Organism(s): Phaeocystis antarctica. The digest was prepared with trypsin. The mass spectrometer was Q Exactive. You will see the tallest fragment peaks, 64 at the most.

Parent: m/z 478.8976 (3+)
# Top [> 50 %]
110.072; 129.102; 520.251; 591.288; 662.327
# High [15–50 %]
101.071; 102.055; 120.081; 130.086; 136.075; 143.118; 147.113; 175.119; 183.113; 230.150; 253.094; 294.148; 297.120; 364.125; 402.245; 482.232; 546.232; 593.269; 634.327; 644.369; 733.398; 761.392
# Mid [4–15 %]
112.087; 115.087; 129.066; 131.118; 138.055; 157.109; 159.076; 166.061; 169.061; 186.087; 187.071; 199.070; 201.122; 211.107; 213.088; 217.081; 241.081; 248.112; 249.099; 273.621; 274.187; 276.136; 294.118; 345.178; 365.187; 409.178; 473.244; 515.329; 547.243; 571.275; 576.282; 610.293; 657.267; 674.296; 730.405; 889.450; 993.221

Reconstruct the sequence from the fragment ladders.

Precursor record: m/z 478.8976 | charge 3+ | neutral mass 1433.671 Da.

y ions read from the C-terminal end; the starting point is water plus a proton (19.018):
y1 147.113: +128.095 = K
y2 294.148: +147.035 = M(+15.99)
y3 409.178: +115.030 = D
y4 546.232: +137.054 = H
y5 674.296: +128.064 = Q
Difference between MH+ and the last y ion: 760.38 = a gap that this step does not resolve

b series read N-terminus first; origin at a proton (1.007):
b? 520.251: +519.244 = a gap that this step does not resolve
b? 591.288: +71.037 = A
b? 662.327: +71.039 = A
b? 761.392: +99.065 = V
b? 889.450: +128.058 = Q

Together the steps give [519.244 Da]AAVQHDM(ox)K, with each open stretch written as its mass.

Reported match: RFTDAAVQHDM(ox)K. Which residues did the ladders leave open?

519.244: RFTD, 519.244 by calculation
The whole peptide comes to 1433.672 Da, against 1433.671 measured.

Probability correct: 99%
Explained peaks: {"y1-18": 129.102, "b6": 662.327, "imm H": 110.072, "b4": 520.251, "b5": 591.288, "y2": 294.148, "imm Q": 101.071, "imm F": 120.081, "y1": 147.113, "y4": 546.232, "a7": 733.398, "a6": 634.327, "y1-17": 130.086, "internal HD": 253.094, "b7": 761.392, "y2-64": 230.150, "y4-64": 482.232, "b8": 889.450, "y5-17": 657.267, "y3": 409.178, "y5": 674.296, "imm R-17": 112.087, "y4(2+)": 273.621, "internal DA-28": 159.076, "internal DA": 187.071, "internal TD-18": 199.070, "internal TD": 217.081, "b10(2+)": 571.275, "y5-64": 610.293, "y3-64": 345.178, "y2-18": 276.136}